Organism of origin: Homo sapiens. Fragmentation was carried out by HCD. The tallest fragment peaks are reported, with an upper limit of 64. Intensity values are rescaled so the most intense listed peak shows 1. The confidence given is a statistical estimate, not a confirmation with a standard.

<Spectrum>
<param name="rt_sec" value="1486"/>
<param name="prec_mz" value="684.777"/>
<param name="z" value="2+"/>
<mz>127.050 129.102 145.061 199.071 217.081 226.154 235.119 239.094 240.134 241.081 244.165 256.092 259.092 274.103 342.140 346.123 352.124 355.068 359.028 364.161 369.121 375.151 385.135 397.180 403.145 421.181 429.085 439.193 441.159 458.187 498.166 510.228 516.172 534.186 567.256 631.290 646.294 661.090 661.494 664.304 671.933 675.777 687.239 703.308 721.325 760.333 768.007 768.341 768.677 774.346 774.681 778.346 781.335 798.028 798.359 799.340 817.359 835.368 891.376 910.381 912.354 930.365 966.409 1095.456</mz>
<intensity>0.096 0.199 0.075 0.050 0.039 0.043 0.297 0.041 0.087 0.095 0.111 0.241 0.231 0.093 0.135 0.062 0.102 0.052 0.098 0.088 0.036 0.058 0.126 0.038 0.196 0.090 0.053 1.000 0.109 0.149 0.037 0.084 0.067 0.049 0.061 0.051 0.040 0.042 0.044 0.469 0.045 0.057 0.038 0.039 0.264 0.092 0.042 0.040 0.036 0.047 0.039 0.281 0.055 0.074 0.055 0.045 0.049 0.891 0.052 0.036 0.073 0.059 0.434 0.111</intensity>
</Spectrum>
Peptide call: GSEEMGGGPGAPHEG (very high, 99%)
Chemical formula: C54H81N17O23S
Calculated monoisotopic mass: 1367.5412 Da
Protein's organism: Homo sapiens
Precursor neutral mass: 1367.539 Da
Fragment assignments: y4 439.193, y10 835.368, y7 664.304, y11 966.409, internal PH 235.119, y9 778.346, y8 721.325, b3-H2O 256.092, internal EE 259.092, b4 403.145, y3 342.140, b4-H2O 385.135, y12 1095.456, b2-H2O 127.050, internal EE-H2O 241.081, b3 274.103, y9-H2O 760.333, y4-H2O 421.181, internal PHE 364.161, y5 510.228, b2 145.061, b11-H2O 912.354, b5-H2O 516.172, internal SEE 346.123, y6 567.256, b11 930.365, a4 375.151, prec-H2O^2+ 675.777, internal SE-H2O 199.071, y10-H2O 817.359, b5 534.186, y7-H2O 646.294, internal SE 217.081, b8-H2O 687.239